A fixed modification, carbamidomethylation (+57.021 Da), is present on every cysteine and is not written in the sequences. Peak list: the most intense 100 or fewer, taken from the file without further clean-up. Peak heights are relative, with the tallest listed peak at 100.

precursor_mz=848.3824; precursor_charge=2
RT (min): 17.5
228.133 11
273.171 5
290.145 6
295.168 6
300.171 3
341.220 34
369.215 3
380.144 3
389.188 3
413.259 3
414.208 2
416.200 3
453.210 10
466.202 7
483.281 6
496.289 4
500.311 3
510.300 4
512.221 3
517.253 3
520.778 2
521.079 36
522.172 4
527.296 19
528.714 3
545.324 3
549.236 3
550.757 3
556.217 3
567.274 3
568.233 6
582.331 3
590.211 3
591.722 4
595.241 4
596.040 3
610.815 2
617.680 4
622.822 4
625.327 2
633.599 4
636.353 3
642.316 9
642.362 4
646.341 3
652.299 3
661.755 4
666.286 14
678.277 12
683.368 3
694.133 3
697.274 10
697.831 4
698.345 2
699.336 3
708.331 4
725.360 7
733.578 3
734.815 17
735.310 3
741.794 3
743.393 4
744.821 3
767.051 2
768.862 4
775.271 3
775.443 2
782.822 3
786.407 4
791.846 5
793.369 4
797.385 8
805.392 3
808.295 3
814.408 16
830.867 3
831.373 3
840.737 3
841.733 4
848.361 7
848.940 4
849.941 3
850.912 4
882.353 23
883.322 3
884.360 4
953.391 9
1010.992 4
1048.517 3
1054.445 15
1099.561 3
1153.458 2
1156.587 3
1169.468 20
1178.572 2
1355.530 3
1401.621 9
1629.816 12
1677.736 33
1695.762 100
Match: INLWDTAGQEDYDR, 0.99
PTMs: none
Formula: C73H106N20O27
Calculated mass: 1694.7536 Da
Precursor error: -2.0 ppm
Share of listed intensity explained: 50%
Backbone bonds with an ion: 11 of 13
Taxon: Saccharomyces cerevisiae
Observed mass: 1694.750 Da
Order not fixed by the main ion series: G8-Q9, D13-R14
Peak assignments: 228.133 = b2 | 290.145 = y2 | 341.220 = b3 | 453.210 = y3 | 527.296 = b4 | 568.233 = y4 | 642.316 = b5 | 678.277 = y11²⁺ | 697.274 = y5 | 725.360 = b6-H2O | 734.815 = y12²⁺ | 735.310 = y12²⁺+i | 782.822 = y13-H2O²⁺ | 786.407 = a7 | 791.846 = y13²⁺ | 797.385 = b7-NH3 | 808.295 = y6-NH3 | 814.408 = b7 | 882.353 = y7 | 953.391 = y8 | 1054.445 = y9 | 1169.468 = y10 | 1355.530 = y11 | 1695.762 = parent

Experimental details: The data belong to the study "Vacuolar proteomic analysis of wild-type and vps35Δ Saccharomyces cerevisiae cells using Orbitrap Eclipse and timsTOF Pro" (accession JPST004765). The sample is from Saccharomyces cerevisiae. Vacuoles isolated from stationary-phase yeast cells; label-free LC-MS/MS acquired on Orbitrap Eclipse and timsTOF Pro for cross-validation. Experimental condition: strain: BY4741; material: isolated vacuoles; genotype: wild type; time: stationary phase. Digested with trypsin.